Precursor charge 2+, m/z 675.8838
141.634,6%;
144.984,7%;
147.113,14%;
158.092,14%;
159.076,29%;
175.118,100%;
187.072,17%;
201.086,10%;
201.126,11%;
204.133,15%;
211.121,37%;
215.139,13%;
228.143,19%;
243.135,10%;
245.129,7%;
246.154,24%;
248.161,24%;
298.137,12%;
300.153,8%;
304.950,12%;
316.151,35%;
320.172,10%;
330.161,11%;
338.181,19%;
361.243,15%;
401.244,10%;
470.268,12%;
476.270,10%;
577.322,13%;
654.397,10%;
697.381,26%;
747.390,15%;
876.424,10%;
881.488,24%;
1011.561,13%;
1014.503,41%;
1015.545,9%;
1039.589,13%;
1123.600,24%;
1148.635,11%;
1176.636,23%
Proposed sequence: ARIEAIVASGAHR - good
Modifications: none | Chemical formula: C57H99N21O17 | Monoisotopic mass: 1349.7528 Da | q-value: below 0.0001 | Source protein: 5-methyltetrahydropteroyltriglutamate--homocysteine methyltransferase (metE, P9WK07) | Residues: 401-413 | Taxon: Mycobacterium tuberculosis | Measured neutral mass: 1349.753 Da | Stretches of unproven order: A1-R2, I3-E4, A5-I6, V7-A11
Assigned peaks: [(158.092, "y1-NH3"), (159.076, "internal-AS"), (175.118, "y1"), (201.086, "internal-EA"), (211.121, "b2-NH3"), (228.143, "b2"), (470.268, "b4"), (476.270, "b10-NH3^2+"), (654.397, "b6"), (697.381, "y7"), (881.488, "y9"), (1039.589, "b11"), (1123.600, "y11"), (1176.636, "b12")]

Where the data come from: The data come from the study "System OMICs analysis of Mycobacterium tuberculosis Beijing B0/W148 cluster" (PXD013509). Derived from Mycobacterium tuberculosis. Conditions of this sample: material: cells; medium: Middlebrook 7H9 with OADC; extract: whole-cell lysate, in-gel trypsin digest. The peptides result from digestion with trypsin. Spectrometer: Q Exactive.